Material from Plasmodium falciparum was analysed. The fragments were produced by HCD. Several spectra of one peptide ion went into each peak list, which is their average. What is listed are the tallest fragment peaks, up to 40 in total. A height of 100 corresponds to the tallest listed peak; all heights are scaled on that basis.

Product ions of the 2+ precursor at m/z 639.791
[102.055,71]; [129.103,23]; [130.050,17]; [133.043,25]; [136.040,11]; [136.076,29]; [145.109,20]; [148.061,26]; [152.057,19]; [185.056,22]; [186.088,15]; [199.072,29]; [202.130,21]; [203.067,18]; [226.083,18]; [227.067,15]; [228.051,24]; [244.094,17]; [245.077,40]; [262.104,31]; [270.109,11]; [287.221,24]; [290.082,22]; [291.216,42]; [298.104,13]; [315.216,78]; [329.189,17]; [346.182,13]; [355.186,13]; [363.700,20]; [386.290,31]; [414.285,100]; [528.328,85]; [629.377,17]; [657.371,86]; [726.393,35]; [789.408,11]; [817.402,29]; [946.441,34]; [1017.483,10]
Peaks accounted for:
ion	m/z
y1	148.06
y2	262.10
b1	202.13
b2	315.22
b3	414.29
b4	528.33
b5	657.37
b6	817.40
b7	946.44
b8	1017.48
y1-H2O	130.05
y2-H2O	244.09
y2-NH3	245.08
a2	287.22
a3	386.29
a5	629.38
a6	789.41
int. AN	186.09
int. EC(cam)	290.08
immonium E	102.06
immonium C(cam)	133.04
whole tag	145.11
Peptide call: (itraq4)-GLVNEC(cam)EANE (confidence 99%)
Modified residues: an iTRAQ 4-plex tag on the N-terminus and carbamidomethylation on C6 | Formula: C48[13C]3H83N14[15N]O21S | Monoisotopic mass: 1277.5680 Da | Share of listed intensity explained: 69% | Bonds covered: 9 of 9